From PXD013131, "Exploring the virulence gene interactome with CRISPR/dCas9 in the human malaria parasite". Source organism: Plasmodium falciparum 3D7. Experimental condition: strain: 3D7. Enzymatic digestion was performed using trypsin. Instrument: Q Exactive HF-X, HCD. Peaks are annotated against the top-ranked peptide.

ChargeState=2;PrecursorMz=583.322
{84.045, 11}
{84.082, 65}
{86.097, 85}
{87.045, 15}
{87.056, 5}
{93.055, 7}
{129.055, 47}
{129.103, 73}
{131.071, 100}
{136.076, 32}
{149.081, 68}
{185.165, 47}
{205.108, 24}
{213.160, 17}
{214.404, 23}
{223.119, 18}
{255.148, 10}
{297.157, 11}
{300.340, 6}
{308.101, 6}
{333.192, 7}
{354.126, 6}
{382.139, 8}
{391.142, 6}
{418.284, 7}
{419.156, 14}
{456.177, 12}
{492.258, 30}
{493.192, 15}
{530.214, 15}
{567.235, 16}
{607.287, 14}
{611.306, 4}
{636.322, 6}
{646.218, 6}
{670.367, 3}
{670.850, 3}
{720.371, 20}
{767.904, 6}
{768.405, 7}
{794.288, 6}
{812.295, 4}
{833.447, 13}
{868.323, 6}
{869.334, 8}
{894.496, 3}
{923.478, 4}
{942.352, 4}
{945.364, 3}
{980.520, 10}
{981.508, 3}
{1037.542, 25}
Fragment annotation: y4 492.258 | y5 +D 607.287 | y6 +L 720.371 | y7 +I 833.447 | y8 +F 980.520 | y9 +G 1037.542 | b3 +KGF 333.192 | y2-NH3 255.148 | Imm-K-NH3 84.082 | Imm-L/I 86.097 | Imm-Y 136.076
Candidate sequences:
- KGFILDGYPR (confidence 99%)
Modified residues: none
Share of listed intensity explained: 32%
Bond coverage: 6 of 9
Protein match: Adenylate kinase 1 (AK1, Q8IJV6)
Species: Plasmodium falciparum
Observed mass: 1164.629 Da
Stretches of unproven order: G7-R10